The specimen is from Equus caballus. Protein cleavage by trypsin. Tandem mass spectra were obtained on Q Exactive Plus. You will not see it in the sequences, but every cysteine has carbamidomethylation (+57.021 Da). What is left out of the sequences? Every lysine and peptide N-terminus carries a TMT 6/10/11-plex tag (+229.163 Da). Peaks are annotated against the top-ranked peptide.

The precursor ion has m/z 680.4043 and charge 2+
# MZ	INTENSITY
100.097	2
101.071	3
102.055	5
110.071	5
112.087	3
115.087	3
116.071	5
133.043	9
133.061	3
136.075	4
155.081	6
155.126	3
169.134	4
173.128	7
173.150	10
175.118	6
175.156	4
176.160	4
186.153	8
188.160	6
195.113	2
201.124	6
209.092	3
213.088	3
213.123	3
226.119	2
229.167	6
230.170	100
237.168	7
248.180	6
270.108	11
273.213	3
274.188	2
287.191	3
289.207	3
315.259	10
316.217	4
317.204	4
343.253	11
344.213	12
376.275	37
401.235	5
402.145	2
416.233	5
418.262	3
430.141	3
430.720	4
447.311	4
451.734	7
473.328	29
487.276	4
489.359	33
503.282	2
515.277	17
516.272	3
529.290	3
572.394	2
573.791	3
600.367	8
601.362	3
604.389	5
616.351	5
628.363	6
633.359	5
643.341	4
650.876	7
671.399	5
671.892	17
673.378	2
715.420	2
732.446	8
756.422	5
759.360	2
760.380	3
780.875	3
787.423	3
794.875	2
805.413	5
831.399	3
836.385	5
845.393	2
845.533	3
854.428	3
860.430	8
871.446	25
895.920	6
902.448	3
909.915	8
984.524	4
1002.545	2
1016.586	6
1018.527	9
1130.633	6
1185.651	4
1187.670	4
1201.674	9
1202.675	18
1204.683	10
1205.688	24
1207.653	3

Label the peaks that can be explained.
376.28 = y1, 489.36 = y2, 604.39 = y3, 732.45 = y4, 845.53 = y5, 1016.59 = y7, 344.21 = b1, 401.24 = b2, 515.28 = b3, 628.36 = b4, 756.42 = b5, 871.45 = b6, 984.52 = b7, 715.42 = y4-17, 854.43 = b6-17, 316.22 = a1, 600.37 = a4, 671.40 = precursor-18^2, 671.89 = precursor-17^2, 101.07 = immonium Q, 230.17 = cleaved tag

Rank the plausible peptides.
NGNIQDLK
Match probability: 99%
Alternatives: none

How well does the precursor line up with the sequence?
The theoretical m/z is 680.4035, which gives an error of +1.2 ppm.

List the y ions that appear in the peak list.
y1, y2, y3, y4, y5 and y7.